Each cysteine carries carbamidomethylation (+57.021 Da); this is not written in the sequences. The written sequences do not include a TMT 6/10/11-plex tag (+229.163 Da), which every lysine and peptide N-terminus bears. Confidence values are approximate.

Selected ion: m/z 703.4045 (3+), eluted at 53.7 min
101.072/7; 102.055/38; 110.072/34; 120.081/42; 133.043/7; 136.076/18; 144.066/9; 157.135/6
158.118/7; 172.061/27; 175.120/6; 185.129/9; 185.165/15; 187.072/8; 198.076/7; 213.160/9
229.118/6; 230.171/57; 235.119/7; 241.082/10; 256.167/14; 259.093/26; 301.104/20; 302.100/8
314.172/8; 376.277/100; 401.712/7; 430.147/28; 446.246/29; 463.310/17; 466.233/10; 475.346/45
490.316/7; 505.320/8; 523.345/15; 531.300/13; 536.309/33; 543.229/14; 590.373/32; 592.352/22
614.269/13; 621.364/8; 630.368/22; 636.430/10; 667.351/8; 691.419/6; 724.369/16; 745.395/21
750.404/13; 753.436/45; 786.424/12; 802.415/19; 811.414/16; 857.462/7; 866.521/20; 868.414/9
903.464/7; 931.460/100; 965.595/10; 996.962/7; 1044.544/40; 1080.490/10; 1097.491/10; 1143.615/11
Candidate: ETAVDGELVVLYDVK
How sure: 99%
Next best: none close
PTMs: only the fixed ones; Molecular formula: C90[13C]8H160N18[15N]2O30; Bond coverage: 12 of 14; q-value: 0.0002; Protein: Inter-alpha-trypsin inhibitor heavy chain H2 (ITIH2, P19823); Taxon: Homo sapiens; Precursor neutral mass: 2107.192 Da; Order taken from the database: E1-A3
Fragment ions:
101.072/7 <none>; 102.055/38 <imm(E)>; 110.072/34 <none>; 120.081/42 <none>; 133.043/7 <none>; 136.076/18 <imm(Y)>; 144.066/9 <none>; 157.135/6 <none>
158.118/7 <none>; 172.061/27 <none>; 175.120/6 <none>; 185.129/9 <none>; 185.165/15 <internal LV-CO>; 187.072/8 <internal GE>; 198.076/7 <none>; 213.160/9 <internal LV>
229.118/6 <none>; 230.171/57 <intact tag>; 235.119/7 <none>; 241.082/10 <none>; 256.167/14 <none>; 259.093/26 <none>; 301.104/20 <none>; 302.100/8 <internal DGE>
314.172/8 <none>; 376.277/100 <y1>; 401.712/7 <none>; 430.147/28 <none>; 446.246/29 <none>; 463.310/17 <none>; 466.233/10 <none>; 475.346/45 <y2>
490.316/7 <none>; 505.320/8 <none>; 523.345/15 <none>; 531.300/13 <b3>; 536.309/33 <none>; 543.229/14 <none>; 590.373/32 <y3>; 592.352/22 <none>
614.269/13 <none>; 621.364/8 <none>; 630.368/22 <b4>; 636.430/10 <none>; 667.351/8 <none>; 691.419/6 <none>; 724.369/16 <none>; 745.395/21 <b5>
750.404/13 <none>; 753.436/45 <y4>; 786.424/12 <none>; 802.415/19 <b6>; 811.414/16 <none>; 857.462/7 <none>; 866.521/20 <y5>; 868.414/9 <none>
903.464/7 <a7>; 931.460/100 <b7>; 965.595/10 <y6>; 996.962/7 <none>; 1044.544/40 <b8>; 1080.490/10 <none>; 1097.491/10 <none>; 1143.615/11 <b9>

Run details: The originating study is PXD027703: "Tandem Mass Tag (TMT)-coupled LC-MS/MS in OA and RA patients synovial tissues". The analysed material came from Homo sapiens. Sample details: run type: fraction series; material: synovial tissue; mixed groups: rheumatoid arthritis pools and osteoarthritis pools; extract: high pH reversed-phase peptide fraction. Protein digestion was performed with trypsin. Instrument: Q Exactive, HCD.